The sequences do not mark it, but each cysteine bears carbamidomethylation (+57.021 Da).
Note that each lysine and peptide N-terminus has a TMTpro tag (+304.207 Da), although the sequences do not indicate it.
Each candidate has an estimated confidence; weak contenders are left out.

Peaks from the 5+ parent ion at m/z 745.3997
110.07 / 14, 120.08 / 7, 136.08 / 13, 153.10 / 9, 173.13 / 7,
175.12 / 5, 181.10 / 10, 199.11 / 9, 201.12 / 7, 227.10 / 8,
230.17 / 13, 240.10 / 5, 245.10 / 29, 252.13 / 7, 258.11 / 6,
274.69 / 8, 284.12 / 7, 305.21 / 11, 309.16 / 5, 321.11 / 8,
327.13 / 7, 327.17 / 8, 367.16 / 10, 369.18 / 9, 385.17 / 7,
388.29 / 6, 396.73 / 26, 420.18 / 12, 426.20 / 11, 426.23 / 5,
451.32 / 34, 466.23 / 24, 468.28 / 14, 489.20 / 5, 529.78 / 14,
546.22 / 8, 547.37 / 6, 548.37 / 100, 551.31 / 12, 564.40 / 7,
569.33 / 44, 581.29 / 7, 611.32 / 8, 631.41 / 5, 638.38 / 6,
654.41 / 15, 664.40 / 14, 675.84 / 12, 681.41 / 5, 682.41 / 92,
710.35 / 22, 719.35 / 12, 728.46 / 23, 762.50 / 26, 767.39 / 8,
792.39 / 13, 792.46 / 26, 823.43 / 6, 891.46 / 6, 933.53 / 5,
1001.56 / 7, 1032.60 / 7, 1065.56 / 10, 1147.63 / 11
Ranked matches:
* YTLPPGVDPTQVSSSLSPEGTLTVEAPM[+15.9949]PK: 90%
PTMs: oxidation on M28 | Calculated monoisotopic mass: 3721.9621 Da | Matched intensity: 66% | Bond coverage: 9 of 29 | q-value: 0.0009 | Protein: Heat shock protein beta-1 (HSPB1, P04792) | Location: 142-171 | Taxon: Homo sapiens
Ion assignments:
136.08 Y immonium
173.13 internal-SL-CO
181.10 internal-PT-H2O
199.11 internal-PT
201.12 internal-SL
227.10 internal-PE
245.10 internal-PM[+15.9949]
252.13 internal-PPG
274.69 y2++
284.12 internal-PEG
305.21 intact tag
309.16 internal-PTQ-H2O
327.17 internal-PTQ
369.18 internal-PGVD
385.17 internal-PEGT
396.73 y4++
426.23 internal-PTQV
451.32 y1
466.23 internal-PPGVD
468.28 b1
548.37 y2
551.31 b2-H2O
569.33 b2
631.41 y3-CH4SO
654.41 a3
664.40 b3-H2O
682.41 b3
728.46 y4-CH4SO
792.46 y4
933.53 b6
1032.60 b7
1147.63 b8

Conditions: Species of origin: Homo sapiens. Enzyme used for proteolysis: trypsin. The instrument in this experiment was Orbitrap Exploris 480; ions were fragmented by HCD.